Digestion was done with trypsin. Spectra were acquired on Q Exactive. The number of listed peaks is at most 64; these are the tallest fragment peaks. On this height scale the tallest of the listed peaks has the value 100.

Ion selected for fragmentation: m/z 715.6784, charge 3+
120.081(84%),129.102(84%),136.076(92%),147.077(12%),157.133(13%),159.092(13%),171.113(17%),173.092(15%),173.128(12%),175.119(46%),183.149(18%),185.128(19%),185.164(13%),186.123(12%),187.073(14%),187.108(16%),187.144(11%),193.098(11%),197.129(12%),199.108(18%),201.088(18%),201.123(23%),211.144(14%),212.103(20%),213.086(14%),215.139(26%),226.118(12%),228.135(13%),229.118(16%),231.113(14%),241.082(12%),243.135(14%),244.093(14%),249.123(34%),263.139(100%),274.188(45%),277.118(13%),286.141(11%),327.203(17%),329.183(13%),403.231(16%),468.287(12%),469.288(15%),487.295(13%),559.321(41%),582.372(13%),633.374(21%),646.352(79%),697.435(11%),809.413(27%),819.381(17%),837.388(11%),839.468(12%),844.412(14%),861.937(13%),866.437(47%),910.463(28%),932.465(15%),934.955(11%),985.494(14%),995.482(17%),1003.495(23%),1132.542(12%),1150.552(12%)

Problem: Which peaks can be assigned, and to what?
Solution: 175.119 (y1) | 274.188 (y2) | 403.231 (y3) | 559.321 (y5) | 646.352 (y6) | 809.413 (y7) | 866.437 (y8) | 995.482 (y9) | 934.955 (y16^2) | 277.118 (b2) | 837.388 (b6) | 1150.552 (b9) | 819.381 (b6-H2O) | 932.465 (b7-H2O) | 1003.495 (b8-H2O) | 1132.542 (b9-H2O) | 249.123 (a2) | 157.133 (LA-CO internal) | 173.092 (AE-CO internal) | 185.128 (LA internal) | 187.073 (EG internal) | 201.088 (AE internal) | 201.123 (VE-CO internal) | 215.139 (EL-CO internal) | 229.118 (VE internal) | 243.135 (EL internal) | 286.141 (GVE internal) | 120.081 (F immonium) | 136.076 (Y immonium)

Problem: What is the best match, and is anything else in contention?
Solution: EFFQRELAEEGYSGVEVR [0.99]

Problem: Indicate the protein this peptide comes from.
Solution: 40S ribosomal protein S3 (AA0117_g7188, A0A177DVM2, Alternaria alternata), residues 26 to 43; the same sequence is also encoded elsewhere (other genes: 3).

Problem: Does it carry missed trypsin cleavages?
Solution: Yes, 1: after R5.